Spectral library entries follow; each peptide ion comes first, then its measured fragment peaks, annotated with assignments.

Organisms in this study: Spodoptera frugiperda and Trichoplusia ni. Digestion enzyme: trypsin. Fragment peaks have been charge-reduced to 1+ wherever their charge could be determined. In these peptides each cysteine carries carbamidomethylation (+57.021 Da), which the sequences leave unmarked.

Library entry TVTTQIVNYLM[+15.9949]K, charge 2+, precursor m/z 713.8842
> 110.072 ... 5
> 120.081 ... 5
> 128.107 ... 4
> 129.102 ... 9 = y1-H2O+
> 130.086 ... 8 = y1-NH3+
> 136.076 ... 5 = Imm-Y
> 147.113 ... 7 = y1+
> 166.053 ... 13
> 173.129 ... 100 = a2+
> 175.107 ... 7 = int. TT-CO
> 185.092 ... 15 = int. TT-H2O
> 201.123 ... 42 = b2+
> 203.103 ... 7 = int. TT
> 230.114 ... 10 = int. TQ
> 230.150 ... 7 = y2-CH4SO+
> 279.138 ... 5
> 284.161 ... 7 = b3-H2O+
> 294.147 ... 20 = y2+
> 302.171 ... 8 = b3+
> 313.151 ... 8 = int. TTQ-H2O
> 331.161 ... 9 = int. TTQ
> 343.235 ... 5 = y3-CH4SO+
> 377.182 ... 6 = int. VNY
> 385.208 ... 6 = b4-H2O+
> 391.199 ... 5 = int. NYL
> 407.232 ... 10 = y3+
> 444.244 ... 5 = int. TTQI
> 490.267 ... 5 = int. IVNY
> 506.297 ... 6 = y4-CH4SO+
> 570.296 ... 7 = y4+
> 620.341 ... 10 = y5-CH4SO+
> 684.338 ... 13 = y5+
> 719.408 ... 15 = y6-CH4SO+
> 783.405 ... 16 = y6+
> 832.492 ... 11 = y7-CH4SO+
> 896.493 ... 10 = y7+
> 943.528 ... 4
> 1006.541 ... 5
> 1061.598 ... 5 = y9-CH4SO+
> 1162.646 ... 8 = y10-CH4SO+
Reliability: 0.99

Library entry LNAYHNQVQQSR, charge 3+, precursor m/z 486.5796
> 110.072 ... 100 = Imm-H
> 115.087 ... 7
> 120.081 ... 8
> 129.103 ... 16
> 133.043 ... 8
> 136.076 ... 29 = Imm-Y
> 158.093 ... 20 = y1-NH3+
> 175.119 ... 34 = y1+
> 183.113 ... 30
> 186.088 ... 15 = int. NA
> 200.140 ... 7 = a2+
> 211.108 ... 18 = b2-NH3+
> 226.119 ... 8
> 228.134 ... 22 = b2+
> 252.110 ... 17 = int. HN
> 262.151 ... 14 = y2+
> 301.130 ... 17 = int. YH
> 354.159 ... 10
> 372.164 ... 9 = int. AYH
> 390.211 ... 23 = y3+
> 500.257 ... 10 = y4-H2O+
> 501.243 ... 14 = y4-NH3+
> 518.269 ... 55 = y4+
> 617.340 ... 25 = y5+
> 665.410 ... 17
> 696.331 ... 9
> 713.336 ... 13 = b6+
> 745.396 ... 27 = y6+
> 824.375 ... 11 = b7-NH3+
> 842.411 ... 18 = y7-NH3+
> 855.492 ... 24
> 859.439 ... 75 = y7+
> 970.519 ... 36
> 979.472 ... 21 = y8-NH3+
> 996.498 ... 77 = y8+
> 1159.561 ... 14 = y9+
> 1230.597 ... 10 = y10+
> 1310.588 ... 8
> 1327.614 ... 13 = y11-NH3+
> 1344.640 ... 13 = y11+
Reliability: 0.99